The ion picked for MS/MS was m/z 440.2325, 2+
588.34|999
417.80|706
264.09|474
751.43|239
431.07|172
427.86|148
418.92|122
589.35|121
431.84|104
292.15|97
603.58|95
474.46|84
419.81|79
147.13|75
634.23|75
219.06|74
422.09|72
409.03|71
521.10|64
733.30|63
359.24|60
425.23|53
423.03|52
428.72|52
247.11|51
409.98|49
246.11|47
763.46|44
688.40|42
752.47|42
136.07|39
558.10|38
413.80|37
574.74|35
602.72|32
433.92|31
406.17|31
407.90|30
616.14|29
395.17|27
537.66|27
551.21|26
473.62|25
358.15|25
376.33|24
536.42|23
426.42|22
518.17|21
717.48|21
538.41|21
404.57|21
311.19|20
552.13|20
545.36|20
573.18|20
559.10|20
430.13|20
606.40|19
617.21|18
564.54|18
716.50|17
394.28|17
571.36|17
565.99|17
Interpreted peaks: y1 +K at 147.13, y2 +V at 246.11, y3 +I at 359.24, y4 +D at 474.46, y5 +N at 588.34, y6 +Y at 751.43, b2 +[Carbamidomethyl]-AY at 292.15, b3 +N at 406.17, b5 +DI at 634.23, a2 at 264.09, precursor-H2O^2+ at 431.07, Imm-Y at 136.07, y5 isotope at 589.35, y6 isotope at 752.47
Peptide: [Carbamidomethyl]-AYNDIVK
Conf.: fairly confident, 85%
Next best: none close
Molecular formula: C39H62N10O13; Theoretical neutral mass: 878.4498 Da; Error: +0.8 ppm; Intensity explained: 49%; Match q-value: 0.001; Protein match: Fumarate hydratase class II (fumC, P07343); Location: 175-181; Order not fixed by the main ion series: none

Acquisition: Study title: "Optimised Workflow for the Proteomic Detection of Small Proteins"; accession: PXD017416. The sample was taken from Bacillus subtilis subsp. subtilis str. 168. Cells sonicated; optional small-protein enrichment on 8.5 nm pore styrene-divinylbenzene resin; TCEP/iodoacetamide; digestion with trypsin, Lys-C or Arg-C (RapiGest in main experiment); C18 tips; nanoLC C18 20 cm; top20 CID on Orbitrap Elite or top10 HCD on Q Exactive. Recorded for this sample: strain: 168 trp+; material: cells; extract: Lys-C digest; method: LTQ Orbitrap Elite, CID. Proteins were subjected to digestion with trypsin. Peptides were fragmented with CID. Fragment tolerance: 0.5 m/z.